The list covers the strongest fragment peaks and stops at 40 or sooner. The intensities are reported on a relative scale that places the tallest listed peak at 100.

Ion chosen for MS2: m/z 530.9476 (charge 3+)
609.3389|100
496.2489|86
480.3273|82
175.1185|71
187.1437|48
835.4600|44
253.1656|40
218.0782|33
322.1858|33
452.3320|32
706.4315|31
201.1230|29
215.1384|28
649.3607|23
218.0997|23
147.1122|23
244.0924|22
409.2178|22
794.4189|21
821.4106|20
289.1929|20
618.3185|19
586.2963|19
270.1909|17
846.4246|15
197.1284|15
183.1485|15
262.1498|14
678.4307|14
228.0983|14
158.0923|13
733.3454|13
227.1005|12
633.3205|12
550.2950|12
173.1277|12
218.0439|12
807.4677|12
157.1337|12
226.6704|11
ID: IRPLPEEM[Oxidation]LSYAR, very high, 99%
PTMs: oxidation on M8
Mass error: -1.6 ppm
Intensity explained: 56%
Protein match: Exosome complex component 10 (EXOSC10, Q01780)
Position in protein: 426-438
Organism: Homo sapiens
Neutral mass: 1589.821 Da
Residues whose order the peaks leave open: I1-R2, P3-L4, Y11-A12
Peak identities: 609.3389 y5; 496.2489 y4; 480.3273 b4; 175.1185 y1; 835.4600 b7; 253.1656 b2-NH3; 452.3320 a4; 201.1230 internal-LS; 409.2178 y3; 821.4106 y7-CH4SO; 289.1929 b5 2+; 270.1909 b2; 158.0923 y1-NH3; 227.1005 internal-PE; 173.1277 internal-LS-CO; 807.4677 a7

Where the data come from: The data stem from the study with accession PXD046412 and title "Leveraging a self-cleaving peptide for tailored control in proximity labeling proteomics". The analysed material came from Homo sapiens. Enzyme used for proteolysis: trypsin. Recorded on Q Exactive HF. The peak lists were processed by MaxQuant, which moves fragments of known charge to their 1+ m/z.